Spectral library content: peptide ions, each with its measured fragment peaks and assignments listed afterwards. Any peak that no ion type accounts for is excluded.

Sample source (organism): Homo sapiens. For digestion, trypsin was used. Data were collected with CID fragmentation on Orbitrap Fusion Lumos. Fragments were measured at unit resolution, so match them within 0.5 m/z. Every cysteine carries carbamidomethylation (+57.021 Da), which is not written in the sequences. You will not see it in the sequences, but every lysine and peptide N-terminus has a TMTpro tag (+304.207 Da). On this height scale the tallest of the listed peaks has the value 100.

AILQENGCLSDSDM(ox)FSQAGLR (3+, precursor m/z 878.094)
345.39 23 y3
376.30 11 b1
416.33 31 y4
417.48 10 y4+i
489.42 16 b2
544.38 22 y5
602.41 29 b3
631.42 45 y6
632.44 13 y6+i
665.63 17 y12²⁺
721.77 9 y13²⁺
730.47 27 b4
731.41 9 b4+i
778.50 19 y7
797.11 21 b12²⁺
802.15 11 y14²⁺
854.45 8 b13²⁺
859.51 21 b5
860.64 13 b5+i
919.19 11 b14-H2O²⁺
925.49 8 y8
928.27 19 b14²⁺
973.50 17 b6
992.63 9 b15-H2O²⁺
1001.67 27 b15²⁺
1040.37 14 y9
1045.04 9 b16²⁺
1109.27 14 b17²⁺
1127.47 25 y10
1135.71 16 b18-H2O²⁺
1145.00 100 b18²⁺
1303.75 24 b9
1329.54 19 y12
1330.65 19 y12+i
Confidence: high

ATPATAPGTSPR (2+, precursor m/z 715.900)
255.17 3 y2-NH3
348.42 10 a1
359.21 2 y3
376.34 44 b1
449.40 6 a2
477.47 57 b2
614.35 26 y6
615.27 3 y6+i
645.45 6 b4
685.27 20 y7
706.95 66 precursor-H2O²⁺
746.48 10 b5
786.43 8 y8
799.55 6 b6-H2O
817.50 35 b6
857.44 3 y9
954.49 100 y10
1055.70 48 y11
1072.57 3 b9
1141.64 3 b10-H2O
1159.69 6 b10
1256.57 3 b11
1257.61 2 b11+i
Confidence: high